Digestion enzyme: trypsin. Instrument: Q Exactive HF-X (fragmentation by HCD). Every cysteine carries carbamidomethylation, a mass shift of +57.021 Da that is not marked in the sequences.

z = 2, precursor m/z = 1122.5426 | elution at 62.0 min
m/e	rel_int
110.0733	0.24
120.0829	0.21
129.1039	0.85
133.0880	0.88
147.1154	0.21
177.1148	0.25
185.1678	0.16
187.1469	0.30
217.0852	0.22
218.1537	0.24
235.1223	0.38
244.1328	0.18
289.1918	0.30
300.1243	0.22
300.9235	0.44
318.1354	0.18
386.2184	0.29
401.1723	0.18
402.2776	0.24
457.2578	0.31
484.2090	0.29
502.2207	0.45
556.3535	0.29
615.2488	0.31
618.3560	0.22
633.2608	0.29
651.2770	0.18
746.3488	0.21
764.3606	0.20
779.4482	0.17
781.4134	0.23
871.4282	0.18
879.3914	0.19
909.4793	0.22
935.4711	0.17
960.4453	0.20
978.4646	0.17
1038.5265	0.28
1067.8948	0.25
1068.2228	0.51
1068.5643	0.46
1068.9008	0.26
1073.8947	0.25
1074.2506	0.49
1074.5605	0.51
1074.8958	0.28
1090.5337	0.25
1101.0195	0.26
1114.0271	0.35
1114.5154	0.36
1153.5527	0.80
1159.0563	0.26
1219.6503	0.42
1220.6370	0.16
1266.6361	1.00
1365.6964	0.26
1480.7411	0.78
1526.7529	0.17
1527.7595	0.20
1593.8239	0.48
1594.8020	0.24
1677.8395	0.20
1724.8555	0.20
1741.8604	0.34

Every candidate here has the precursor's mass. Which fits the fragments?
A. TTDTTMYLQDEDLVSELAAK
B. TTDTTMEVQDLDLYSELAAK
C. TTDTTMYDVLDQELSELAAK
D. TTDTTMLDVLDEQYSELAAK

Which one? D, TTDTTMLDVLDEQYSELAAK.

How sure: strong
Identified fragments: 129.1039 y1-H2O | 147.1154 y1 | 218.1537 y2 | 289.1918 y3 | 300.1243 b3-H2O | 318.1354 b3 | 401.1723 b4-H2O | 402.2776 y4 | 502.2207 b5-H2O | 618.3560 y6 | 633.2608 b6-H2O | 651.2770 b6 | 746.3488 b7-H2O | 764.3606 b7 | 781.4134 y7 | 879.3914 b8 | 909.4793 y8 | 960.4453 b9-H2O | 978.4646 b9 | 1038.5265 y9 | 1114.0271 p-NH3++ | 1153.5527 y10 | 1266.6361 y11 | 1480.7411 y13 | 1593.8239 y14 | 1724.8555 y15